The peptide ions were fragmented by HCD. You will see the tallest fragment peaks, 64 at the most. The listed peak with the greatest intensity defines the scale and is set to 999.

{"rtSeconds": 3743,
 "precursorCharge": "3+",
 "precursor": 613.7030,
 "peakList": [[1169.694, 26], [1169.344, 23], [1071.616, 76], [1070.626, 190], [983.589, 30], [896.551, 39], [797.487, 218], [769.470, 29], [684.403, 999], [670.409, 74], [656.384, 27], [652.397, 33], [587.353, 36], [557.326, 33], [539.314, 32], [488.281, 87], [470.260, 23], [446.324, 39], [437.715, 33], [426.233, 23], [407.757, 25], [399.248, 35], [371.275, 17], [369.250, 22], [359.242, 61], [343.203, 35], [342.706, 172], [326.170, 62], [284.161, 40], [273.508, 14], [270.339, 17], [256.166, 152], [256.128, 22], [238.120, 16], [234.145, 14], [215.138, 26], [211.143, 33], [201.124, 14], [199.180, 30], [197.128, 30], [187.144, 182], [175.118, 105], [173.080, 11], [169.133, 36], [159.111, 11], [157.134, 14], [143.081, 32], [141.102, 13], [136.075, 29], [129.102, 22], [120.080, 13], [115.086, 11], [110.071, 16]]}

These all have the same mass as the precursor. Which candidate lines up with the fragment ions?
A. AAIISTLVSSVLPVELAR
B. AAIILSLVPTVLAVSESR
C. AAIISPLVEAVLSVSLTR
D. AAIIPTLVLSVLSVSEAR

Candidate A. Ion types: b and y; matched: 18 for A, 4 for B, 5 for C and 4 for D.

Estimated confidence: 0.99
Assignments: y6 (684.403), y7 (797.487), y10 (1070.626), TL-CO internal (187.144), y6(2+) (342.706), b3 (256.166), y1 (175.118), y4 (488.281), b7 (670.409), PVE internal (326.170), y3 (359.242), y8 (896.551), PV-CO internal (169.133), y5 (587.353), y7(2+) (399.248), b6 (557.326), b7-H2O (652.397), LP internal (211.143), b6-H2O (539.314), b2 (143.081), y9 (983.589), PV internal (197.128), b8 (769.470), TL internal (215.138), y11 (1169.694), b4 (369.250), IS internal (201.124), a2 (115.086)